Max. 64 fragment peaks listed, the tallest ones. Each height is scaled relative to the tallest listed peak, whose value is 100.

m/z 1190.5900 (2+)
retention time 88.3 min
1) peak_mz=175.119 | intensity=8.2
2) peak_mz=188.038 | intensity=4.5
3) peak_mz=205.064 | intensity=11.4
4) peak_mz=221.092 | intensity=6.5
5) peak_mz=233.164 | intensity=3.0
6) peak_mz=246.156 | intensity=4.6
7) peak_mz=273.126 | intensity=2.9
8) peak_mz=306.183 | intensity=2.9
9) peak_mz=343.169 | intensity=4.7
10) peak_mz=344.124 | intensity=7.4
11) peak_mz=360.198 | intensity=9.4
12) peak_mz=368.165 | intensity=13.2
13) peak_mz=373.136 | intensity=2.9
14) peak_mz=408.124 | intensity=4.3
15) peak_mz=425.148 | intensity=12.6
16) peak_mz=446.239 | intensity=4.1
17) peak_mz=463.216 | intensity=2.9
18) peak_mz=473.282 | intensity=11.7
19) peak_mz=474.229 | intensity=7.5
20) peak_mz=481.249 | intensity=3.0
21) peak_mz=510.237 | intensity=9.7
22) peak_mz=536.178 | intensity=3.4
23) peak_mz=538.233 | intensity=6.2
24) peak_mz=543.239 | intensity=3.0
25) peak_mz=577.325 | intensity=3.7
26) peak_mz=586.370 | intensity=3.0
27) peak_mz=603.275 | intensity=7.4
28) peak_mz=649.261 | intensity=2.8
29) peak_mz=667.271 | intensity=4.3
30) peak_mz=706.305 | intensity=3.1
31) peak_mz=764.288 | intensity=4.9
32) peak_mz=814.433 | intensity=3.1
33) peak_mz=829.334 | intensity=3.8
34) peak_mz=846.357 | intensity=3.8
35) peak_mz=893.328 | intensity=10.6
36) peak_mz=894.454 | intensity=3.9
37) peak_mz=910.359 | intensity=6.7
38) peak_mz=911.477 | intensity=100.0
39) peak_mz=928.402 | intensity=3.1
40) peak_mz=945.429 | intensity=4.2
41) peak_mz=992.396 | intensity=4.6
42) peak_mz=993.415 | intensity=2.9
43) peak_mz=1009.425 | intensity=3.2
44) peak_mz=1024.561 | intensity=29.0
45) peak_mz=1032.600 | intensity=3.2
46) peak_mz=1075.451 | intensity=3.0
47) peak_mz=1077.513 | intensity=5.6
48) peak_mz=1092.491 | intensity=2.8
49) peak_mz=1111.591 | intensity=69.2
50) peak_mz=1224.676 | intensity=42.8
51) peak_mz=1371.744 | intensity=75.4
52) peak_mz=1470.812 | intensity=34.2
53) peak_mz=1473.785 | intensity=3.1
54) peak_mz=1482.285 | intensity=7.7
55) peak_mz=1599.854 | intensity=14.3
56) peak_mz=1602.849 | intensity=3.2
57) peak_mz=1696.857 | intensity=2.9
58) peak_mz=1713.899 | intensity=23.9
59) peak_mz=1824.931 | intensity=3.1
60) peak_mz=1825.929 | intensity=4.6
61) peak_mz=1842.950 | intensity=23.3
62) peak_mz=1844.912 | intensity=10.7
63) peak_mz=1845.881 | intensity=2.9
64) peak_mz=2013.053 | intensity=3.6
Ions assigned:
175.119	y1
205.064	b2
221.092	internal YG
246.156	y2
343.169	y3-17
360.198	y3
373.136	internal ENE
425.148	b4
463.216	internal YGIE
473.282	y4
510.237	a5
538.233	b5
586.370	y5
603.275	b6-64
649.261	b6-18
667.271	b6
764.288	b7-17
846.357	b8-64
893.328	b8-17
894.454	y7-17
910.359	b8
911.477	y7
945.429	b9-64
992.396	b9-17
1009.425	b9
1024.561	y8
1092.491	b10-64
1111.591	y9
1224.676	y10
1371.744	y11
1470.812	y12
1599.854	y13
1696.857	y14-17
1713.899	y14
1824.931	y15-18
1825.929	y15-17
1842.950	y15
2013.053	y17
Candidate: GM(ox)YGIENEVFLSLPC(nem)ILNAR - confident
Calculated mass: 2379.1603 Da | Error: +2.2 ppm | Intensity explained: 83% | Bond coverage: 17 of 19 | Protein: L-lactate dehydrogenase B chain (Ldhb, P42123) | Protein positions: 280-299 | Organism: Rattus norvegicus | Measured neutral mass: 2379.165 Da

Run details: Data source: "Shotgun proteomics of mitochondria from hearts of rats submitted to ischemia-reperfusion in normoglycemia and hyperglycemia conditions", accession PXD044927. The sample under study is from Rattus norvegicus. The sample: material: cardiac mitochondria; treatment: ex vivo ischemia-reperfusion; medium: hyperglycemic Krebs-Henseleit buffer. The protease here was trypsin. The peptides were measured on Q Exactive HF.